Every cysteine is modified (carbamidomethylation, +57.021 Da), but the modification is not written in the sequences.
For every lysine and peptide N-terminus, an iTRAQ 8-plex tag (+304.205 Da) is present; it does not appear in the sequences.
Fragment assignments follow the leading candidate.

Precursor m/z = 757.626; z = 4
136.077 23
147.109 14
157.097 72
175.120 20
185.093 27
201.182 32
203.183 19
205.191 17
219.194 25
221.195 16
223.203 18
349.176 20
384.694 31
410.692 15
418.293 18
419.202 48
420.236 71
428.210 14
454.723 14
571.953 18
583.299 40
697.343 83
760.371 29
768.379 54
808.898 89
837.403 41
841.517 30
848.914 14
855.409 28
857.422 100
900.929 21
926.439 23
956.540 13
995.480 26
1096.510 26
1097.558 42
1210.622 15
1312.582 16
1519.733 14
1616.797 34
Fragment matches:
m/z 175.120: y1
m/z 841.517: y4
m/z 956.540: y5
m/z 1519.733: y10
m/z 760.371: y10^2
m/z 1616.797: y11
m/z 808.898: y11^2
m/z 857.422: y12^2
m/z 571.953: y12^3
m/z 900.929: y13^2
m/z 420.236: b1
m/z 583.299: b2
m/z 697.343: b3
m/z 768.379: b4
m/z 855.409: b5
m/z 926.439: b6
m/z 848.914: y12-17^2
m/z 837.403: b5-18
m/z 995.480: b7-18
m/z 1096.510: b8-18
m/z 157.097: internal SP-28
m/z 185.093: internal SP
m/z 136.077: imm Y
Assignment: DYNASASTISPPSSMEEDKFSR, 0.99
Mods: only the fixed ones | Chemical formula: C115[13C]14H203N33[15N]2O46S | Calculated mass: 3026.4753 Da | Share of listed intensity explained: 71% | Bond coverage: 13 of 21 | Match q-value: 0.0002 | Source protein: Microtubule associated protein 1B (MAP1B, A0A452EI94) | Species: Capra hircus

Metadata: This sample is of Capra hircus origin. The sample: strain: Anhui white goat; material: ovary; itraq mix: prepubertal and pubertal ovaries. The enzyme used for digestion was trypsin. For these measurements the instrument was Q Exactive HF.